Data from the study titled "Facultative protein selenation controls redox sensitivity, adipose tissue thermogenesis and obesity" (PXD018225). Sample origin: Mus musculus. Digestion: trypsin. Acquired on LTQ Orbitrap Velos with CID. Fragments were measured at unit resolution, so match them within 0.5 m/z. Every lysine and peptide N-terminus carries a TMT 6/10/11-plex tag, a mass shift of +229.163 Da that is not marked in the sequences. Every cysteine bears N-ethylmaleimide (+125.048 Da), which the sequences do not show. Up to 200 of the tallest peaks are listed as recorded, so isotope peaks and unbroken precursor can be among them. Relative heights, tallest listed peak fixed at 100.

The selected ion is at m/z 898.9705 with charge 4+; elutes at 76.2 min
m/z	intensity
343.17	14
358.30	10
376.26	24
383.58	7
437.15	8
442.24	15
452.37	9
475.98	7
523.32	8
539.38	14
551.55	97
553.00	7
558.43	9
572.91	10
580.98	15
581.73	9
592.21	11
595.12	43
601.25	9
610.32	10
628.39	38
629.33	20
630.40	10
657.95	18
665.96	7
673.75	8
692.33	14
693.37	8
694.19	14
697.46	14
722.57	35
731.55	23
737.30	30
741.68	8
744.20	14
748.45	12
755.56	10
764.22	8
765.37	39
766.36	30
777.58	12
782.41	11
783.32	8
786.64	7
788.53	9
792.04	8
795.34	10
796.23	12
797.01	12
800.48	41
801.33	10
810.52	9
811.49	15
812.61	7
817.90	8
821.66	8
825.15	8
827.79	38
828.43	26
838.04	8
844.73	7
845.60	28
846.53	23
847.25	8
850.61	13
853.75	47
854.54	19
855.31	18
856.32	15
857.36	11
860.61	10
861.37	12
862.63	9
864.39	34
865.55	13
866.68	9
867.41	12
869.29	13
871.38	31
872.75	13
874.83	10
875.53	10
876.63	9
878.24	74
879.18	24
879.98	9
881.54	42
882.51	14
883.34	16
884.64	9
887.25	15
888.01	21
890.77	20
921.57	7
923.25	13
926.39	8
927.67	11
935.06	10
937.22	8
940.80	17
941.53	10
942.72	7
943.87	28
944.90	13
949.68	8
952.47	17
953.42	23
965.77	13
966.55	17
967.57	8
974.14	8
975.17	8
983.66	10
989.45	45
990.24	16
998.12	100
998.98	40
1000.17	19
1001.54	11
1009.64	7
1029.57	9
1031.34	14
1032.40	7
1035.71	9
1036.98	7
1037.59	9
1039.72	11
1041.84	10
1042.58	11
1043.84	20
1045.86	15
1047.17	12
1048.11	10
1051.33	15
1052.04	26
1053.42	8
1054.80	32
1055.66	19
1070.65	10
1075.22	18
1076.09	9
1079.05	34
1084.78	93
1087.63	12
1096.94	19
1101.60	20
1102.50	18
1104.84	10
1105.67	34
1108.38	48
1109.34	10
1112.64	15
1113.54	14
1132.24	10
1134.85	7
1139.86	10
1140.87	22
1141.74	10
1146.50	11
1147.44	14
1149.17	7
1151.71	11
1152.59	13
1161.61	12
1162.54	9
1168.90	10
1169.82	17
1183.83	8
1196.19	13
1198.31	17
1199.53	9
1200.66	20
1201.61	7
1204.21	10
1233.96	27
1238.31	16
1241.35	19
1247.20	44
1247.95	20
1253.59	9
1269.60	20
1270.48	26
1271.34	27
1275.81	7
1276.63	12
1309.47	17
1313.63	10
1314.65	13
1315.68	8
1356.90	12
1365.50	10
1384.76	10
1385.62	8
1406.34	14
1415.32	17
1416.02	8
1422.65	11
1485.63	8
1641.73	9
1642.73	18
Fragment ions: 343.17 [y3], 358.30 [b1 or b2(2+)], 442.24 [y4], 551.55 [b6(2+)], 595.12 [b7(2+)], 628.39 [y5], 629.33 [y5 iso1], 722.57 [b10(2+)], 765.37 [y6], 788.53 [a3], 853.75 [b12(2+)], 864.39 [y7], 865.55 [y7 iso1], 998.12 [b15(2+)], 1054.80 [b16(2+)], 1101.60 [b6], 1112.64 [y9], 1241.35 [b20(2+)], 1313.63 [y11], 1314.65 [b21(2+)], 1384.76 [y12], 1385.62 [y12 iso1], 1485.63 [y13]
Sequence: QKTGLDSPTGFDSSDITANSFTVHWVAPR (0.99)
Mods: only the fixed ones
Formula: C154[13C]8H248N40[15N]2O50
Precursor mass error: +4.6 ppm
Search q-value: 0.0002
Source protein: Fibronectin (Fn1, P11276)
Position in protein: 1444-1472
Species: Mus musculus
Measured neutral mass: 3591.853 Da
Order not fixed by the main ion series: Q1-D6, P8-G10, F11-D12, S13-D15, N19-S20, A27-R29